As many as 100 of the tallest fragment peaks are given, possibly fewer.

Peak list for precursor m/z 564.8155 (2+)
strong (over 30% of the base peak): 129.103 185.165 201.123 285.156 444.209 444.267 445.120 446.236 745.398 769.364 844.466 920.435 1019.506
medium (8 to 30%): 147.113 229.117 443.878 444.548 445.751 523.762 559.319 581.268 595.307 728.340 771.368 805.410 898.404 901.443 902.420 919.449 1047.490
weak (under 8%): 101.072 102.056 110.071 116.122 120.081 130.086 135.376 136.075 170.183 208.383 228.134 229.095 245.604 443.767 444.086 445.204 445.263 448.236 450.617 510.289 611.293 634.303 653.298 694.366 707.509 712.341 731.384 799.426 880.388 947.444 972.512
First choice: GVQVWLGANGK - confident, 99%
Molecular formula: C51H81N15O14
Theoretical neutral mass: 1127.6087 Da
Mass error: +6.8 ppm
Share of listed intensity explained: 23%
From protein: IgGFc-binding protein (FCGBP, Q9Y6R7)
Neutral mass: 1127.616 Da
Stretches of unproven order: G1-Q3, G7-G10
Annotated peaks: 745.398 (y7); 129.103 (a2); 285.156 (b3); 446.236 (y5); 844.466 (y8); 559.319 (y6); 147.113 (y1); 101.072 (Imm-Q); 130.086 (y1-NH3)

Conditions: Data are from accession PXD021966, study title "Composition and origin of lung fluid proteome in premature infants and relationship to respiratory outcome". This one is from Homo sapiens. Experimental condition: material: tracheal aspirate; clinical group: intubated premature infant with lung injury. Protease used: trypsin. Instrument: Q Exactive; fragmentation: HCD.